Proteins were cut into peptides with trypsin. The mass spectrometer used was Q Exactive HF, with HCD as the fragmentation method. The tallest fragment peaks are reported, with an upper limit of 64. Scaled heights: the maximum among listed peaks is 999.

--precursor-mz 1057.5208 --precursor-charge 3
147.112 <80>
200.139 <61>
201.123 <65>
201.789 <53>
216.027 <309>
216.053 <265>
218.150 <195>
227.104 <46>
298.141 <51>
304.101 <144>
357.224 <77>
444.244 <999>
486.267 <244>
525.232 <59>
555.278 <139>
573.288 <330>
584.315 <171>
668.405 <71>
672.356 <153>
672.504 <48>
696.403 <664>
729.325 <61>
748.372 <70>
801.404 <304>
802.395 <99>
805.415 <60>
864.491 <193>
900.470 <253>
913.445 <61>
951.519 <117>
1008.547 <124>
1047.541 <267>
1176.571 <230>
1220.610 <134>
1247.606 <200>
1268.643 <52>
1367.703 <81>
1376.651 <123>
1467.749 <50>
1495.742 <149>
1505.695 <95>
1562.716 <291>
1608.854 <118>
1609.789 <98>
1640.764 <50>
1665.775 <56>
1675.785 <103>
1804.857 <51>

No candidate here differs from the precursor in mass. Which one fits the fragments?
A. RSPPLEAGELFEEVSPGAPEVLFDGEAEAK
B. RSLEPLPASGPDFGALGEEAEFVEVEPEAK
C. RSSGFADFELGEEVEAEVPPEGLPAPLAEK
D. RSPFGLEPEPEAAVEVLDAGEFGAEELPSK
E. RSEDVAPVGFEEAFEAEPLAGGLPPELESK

B fits best.

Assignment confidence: near certain
Marked peaks: 147.112 = y1 +K, 218.150 = y2 +A, 444.244 = y4 +PE, 573.288 = y5 +E, 672.356 = y6 +V, 801.404 = y7 +E, 900.470 = y8 +V, 1047.541 = y9 +F, 1176.571 = y10 +E, 1247.606 = y11 +A, 1376.651 = y12 +E, 1505.695 = y13 +E, 1562.716 = y14 +G, 1675.785 = y15 +L, 357.224 = b3 +RSL, 486.267 = b4 +E, 696.403 = b6 +PL, 864.491 = b8 +PA, 951.519 = b9 +S, 1008.547 = b10 +G, 1220.610 = b12 +PD, 1367.703 = b13 +F, 1495.742 = b15 +GA, 748.372 = b15(2+), 1608.854 = b16 +L, 200.139 = y2-18, 201.123 = y2-17, 555.278 = y5-18, 668.405 = a6, 1467.749 = a15, 227.104 = internal EP, 298.141 = internal PEA, 525.232 = internal PASGPD